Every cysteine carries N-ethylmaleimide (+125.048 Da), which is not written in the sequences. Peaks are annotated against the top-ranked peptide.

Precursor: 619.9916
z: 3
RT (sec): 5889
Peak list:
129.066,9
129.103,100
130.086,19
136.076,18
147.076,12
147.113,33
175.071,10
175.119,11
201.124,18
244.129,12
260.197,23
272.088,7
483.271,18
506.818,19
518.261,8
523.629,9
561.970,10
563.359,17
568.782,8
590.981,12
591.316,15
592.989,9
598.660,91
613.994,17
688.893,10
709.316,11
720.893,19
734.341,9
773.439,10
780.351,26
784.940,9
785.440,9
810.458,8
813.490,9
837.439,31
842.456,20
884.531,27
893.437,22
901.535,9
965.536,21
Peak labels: 147.113 -> y1; 260.197 -> y2; 837.439 -> y7; 965.536 -> y8; 483.271 -> y8++; 720.893 -> y12++; 784.940 -> y13++; 523.629 -> y13+++; 842.456 -> y14++; 561.970 -> y14+++; 590.981 -> y15+++; 175.071 -> b2; 709.316 -> b6; 780.351 -> b7; 893.437 -> b8; 568.782 -> b10++; 129.103 -> y1-H2O; 130.086 -> y1-NH3; 773.439 -> y7-CH4SO; 901.535 -> y8-CH4SO; 688.893 -> y12-CH4SO++; 810.458 -> y14-CH4SO++; 272.088 -> b3-H2O; 734.341 -> b13-H2O++; 147.076 -> a2; 598.660 -> parent-CH4SO+++; 613.994 -> parent-H2O+++; 244.129 -> int(DK); 136.076 -> imm. Y; 591.316 -> y15+++ M+1; 785.440 -> y13++ M+1
Leading candidate: SSDKYQAIKDTM(+15.99)TILK
Confidence in the match: confident
Other possibilities: none close
Mods: oxidation on M12; Calculated mass: 1856.9554 Da; Mass error: -1.3 ppm; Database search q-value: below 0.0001; Protein match: Hepatocyte growth factor-regulated tyrosine kinase substrate (Hrs, Q960X8); Protein positions: 119-134; Precursor neutral mass: 1856.953 Da

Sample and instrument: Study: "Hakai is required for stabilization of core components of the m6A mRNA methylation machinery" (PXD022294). The material is from Drosophila melanogaster. The enzyme used for digestion was trypsin. Instrument: Q Exactive Plus (fragmentation by HCD).